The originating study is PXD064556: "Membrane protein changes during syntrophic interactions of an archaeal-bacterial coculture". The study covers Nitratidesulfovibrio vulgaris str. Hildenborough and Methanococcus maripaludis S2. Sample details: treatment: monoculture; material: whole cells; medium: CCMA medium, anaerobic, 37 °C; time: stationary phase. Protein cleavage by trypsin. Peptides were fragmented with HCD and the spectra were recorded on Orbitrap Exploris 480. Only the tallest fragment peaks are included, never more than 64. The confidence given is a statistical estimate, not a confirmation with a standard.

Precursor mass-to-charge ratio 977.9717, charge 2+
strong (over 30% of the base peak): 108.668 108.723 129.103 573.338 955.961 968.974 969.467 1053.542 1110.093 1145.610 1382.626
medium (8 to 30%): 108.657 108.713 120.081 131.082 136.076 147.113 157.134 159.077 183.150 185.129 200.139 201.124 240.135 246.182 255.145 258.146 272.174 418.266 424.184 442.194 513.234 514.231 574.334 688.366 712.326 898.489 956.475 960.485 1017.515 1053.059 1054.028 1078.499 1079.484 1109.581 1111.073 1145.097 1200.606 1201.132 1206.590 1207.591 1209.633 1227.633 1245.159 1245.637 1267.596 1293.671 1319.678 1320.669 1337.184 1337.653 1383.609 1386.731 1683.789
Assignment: no reliable match
Observed mass: 1953.929 Da